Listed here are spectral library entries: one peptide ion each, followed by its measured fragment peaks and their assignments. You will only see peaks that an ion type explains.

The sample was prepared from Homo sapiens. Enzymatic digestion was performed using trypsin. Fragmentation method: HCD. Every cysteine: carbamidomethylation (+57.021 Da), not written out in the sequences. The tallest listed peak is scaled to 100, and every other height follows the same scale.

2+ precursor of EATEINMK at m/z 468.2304
505.282; 100 y4
392.198; 67 y3
634.325; 37 y5
735.374; 28 y6
231.098; 27 int. TE
183.077; 27 b2-H2O
284.125; 25 b3-H2O
278.154; 25 y2
147.113; 19 y1
413.168; 18 b4-H2O
213.088; 16 int. TE-H2O
173.093; 15 a2
616.315; 14 y5-H2O
375.171; 14 y3-NH3
203.103; 11 int. TE-CO
129.103; 10 y1-H2O
130.087; 9 y1-NH3
201.088; 7 b2
228.135; 6 int. IN
488.259; 4 y4-NH3
526.253; 3 b5-H2O
260.143; 3 y2-H2O
Confidence in the match: 99%

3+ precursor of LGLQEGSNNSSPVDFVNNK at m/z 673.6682
932.488; 100 y8
736.363; 78 y6
466.747; 60 y8++
129.103; 37 y1-H2O
835.438; 33 y7
169.134; 31 int. PV-CO
621.339; 27 y5
375.201; 25 y3
312.157; 15 int. PVD
412.257; 15 b4
147.113; 14 y1
197.129; 13 int. PV
261.156; 11 y2
474.271; 10 y4
558.296; 9 int. PVDFV
120.082; 9 immonium F
Confidence in the match: 99%

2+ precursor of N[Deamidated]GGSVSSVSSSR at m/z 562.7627
709.348; 100 y7
622.316; 33 y6
808.416; 24 y8
436.216; 21 y4
299.099; 21 b4-H2O
398.167; 18 b5-H2O
173.056; 17 b2
317.110; 16 b4
230.077; 15 b3
535.284; 12 y5
895.449; 9 y9
145.061; 8 a2
289.114; 8 a4
952.465; 7 y10
349.184; 5 y3
175.119; 4 y1
202.083; 3 a3
187.108; 3 int. SV
159.113; 3 int. SV-CO
Confidence in the match: 99%

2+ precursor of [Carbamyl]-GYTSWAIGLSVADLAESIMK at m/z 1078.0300
1333.695; 100 y13
434.164; 77 b4-H2O
620.243; 59 b5-H2O
709.289; 57 b6
1163.592; 52 y11
136.075; 42 immonium Y
1446.781; 35 y14
129.102; 35 y1-H2O
977.490; 32 y9
147.112; 30 y1
906.466; 30 y8
1276.672; 26 y12
1517.811; 26 y15
201.123; 24 int. LS
452.179; 23 b4
365.144; 22 b3
638.256; 13 b5
822.378; 13 b7
264.098; 13 b2
229.118; 13 int. DL
347.133; 12 b3-H2O
286.138; 11 int. VAD
607.310; 10 y5
278.151; 9 y2
478.268; 9 y4
130.086; 9 y1-NH3
217.080; 8 int. ES
Confidence in the match: 99%